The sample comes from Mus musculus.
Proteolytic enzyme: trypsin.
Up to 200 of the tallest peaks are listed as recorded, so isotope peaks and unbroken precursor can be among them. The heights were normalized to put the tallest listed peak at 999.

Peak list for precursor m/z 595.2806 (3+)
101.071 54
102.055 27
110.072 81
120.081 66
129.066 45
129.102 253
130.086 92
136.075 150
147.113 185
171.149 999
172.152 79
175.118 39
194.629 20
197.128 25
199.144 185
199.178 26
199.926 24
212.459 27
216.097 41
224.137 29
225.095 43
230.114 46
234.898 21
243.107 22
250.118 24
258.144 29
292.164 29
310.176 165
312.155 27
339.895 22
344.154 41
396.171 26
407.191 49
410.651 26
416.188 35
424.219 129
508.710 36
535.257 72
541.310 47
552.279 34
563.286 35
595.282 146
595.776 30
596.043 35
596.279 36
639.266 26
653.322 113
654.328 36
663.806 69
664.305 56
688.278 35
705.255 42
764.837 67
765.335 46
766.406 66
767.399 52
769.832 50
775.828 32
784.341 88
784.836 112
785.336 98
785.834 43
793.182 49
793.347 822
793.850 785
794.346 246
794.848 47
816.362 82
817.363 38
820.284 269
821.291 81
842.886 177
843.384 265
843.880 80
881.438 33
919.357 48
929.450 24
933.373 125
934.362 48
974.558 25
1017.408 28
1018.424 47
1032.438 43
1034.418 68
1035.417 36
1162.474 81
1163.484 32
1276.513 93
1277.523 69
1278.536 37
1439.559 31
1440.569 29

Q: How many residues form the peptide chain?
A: Its length is 15 residues.

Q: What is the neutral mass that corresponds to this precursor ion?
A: It comes to 1782.820 Da, via (m/z − 1.00728) × 3.

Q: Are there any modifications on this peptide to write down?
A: Yes; carbamidomethylation on C7.

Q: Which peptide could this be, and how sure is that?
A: VVGSDRC(cam)EDITQNYK (99%)

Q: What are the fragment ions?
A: 101.07 imm. Q, 102.06 imm. E, 129.10 y1-H2O, 130.09 y1-NH3, 136.08 imm. Y, 147.11 y1, 171.15 a2, 172.15 a2 isotope, 199.14 b2, 230.11 int. TQ, 243.11 int. QN, 292.16 y2-H2O, 310.18 y2, 344.15 int. TQN, 407.19 y3-NH3, 416.19 int. GSDR, 424.22 y3, 552.28 y4, 595.28 p^3, 653.32 y5, 654.33 y5 isotope, 663.81 y10^2, 664.31 y10^2 isotope, 764.84 y12^2, 765.34 y12^2 isotope, 766.41 y6, 784.34 y13-H2O^2, 784.84 y13-NH3^2, 785.34 y13-NH3^2 isotope, 785.83 y13-NH3^2 2nd isotope, 793.35 y13^2, 793.85 y13^2 isotope, 794.35 y13^2 2nd isotope, 794.85 y13^2 3rd isotope, 842.89 y14^2, 843.38 y14^2 isotope, 843.88 y14^2 2nd isotope, 881.44 y7, 1018.42 b9

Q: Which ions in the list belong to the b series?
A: b2 and b9.

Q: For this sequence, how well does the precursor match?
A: The error is -0.4 ppm, given a calculated m/z of 595.2808.

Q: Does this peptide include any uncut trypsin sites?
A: Cleavage did not occur after R6; the total is 1.

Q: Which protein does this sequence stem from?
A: Protein 4.2 (Epb42, P49222), residues 422 to 436.